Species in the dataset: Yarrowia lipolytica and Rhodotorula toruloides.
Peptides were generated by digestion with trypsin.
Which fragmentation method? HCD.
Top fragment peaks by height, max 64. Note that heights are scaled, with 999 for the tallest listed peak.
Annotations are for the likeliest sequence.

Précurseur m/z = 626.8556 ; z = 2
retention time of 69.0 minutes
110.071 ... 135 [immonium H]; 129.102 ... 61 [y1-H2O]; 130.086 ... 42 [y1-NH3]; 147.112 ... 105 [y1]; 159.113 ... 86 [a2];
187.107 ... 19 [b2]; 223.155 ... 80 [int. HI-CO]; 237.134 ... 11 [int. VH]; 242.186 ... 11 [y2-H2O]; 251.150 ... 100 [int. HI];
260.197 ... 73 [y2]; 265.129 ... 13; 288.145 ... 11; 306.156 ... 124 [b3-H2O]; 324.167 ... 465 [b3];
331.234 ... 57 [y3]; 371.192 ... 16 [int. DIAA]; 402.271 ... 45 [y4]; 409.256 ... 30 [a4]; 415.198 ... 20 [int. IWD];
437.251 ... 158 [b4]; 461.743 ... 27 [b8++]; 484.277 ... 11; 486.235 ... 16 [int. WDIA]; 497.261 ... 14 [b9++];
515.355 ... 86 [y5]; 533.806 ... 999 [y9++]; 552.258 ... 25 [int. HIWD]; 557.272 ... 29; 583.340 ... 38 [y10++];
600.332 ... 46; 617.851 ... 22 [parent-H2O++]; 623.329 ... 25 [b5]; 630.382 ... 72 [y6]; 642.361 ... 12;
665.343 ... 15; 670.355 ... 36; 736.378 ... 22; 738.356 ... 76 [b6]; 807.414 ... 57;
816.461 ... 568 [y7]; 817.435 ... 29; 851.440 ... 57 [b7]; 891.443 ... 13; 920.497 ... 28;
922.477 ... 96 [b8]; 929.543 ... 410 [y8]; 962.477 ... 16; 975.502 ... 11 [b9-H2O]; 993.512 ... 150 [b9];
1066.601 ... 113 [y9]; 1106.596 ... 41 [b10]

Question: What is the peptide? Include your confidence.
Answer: SVHIWDIAALK - almost certain, 99%

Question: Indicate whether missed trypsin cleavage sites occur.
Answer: No missed sites.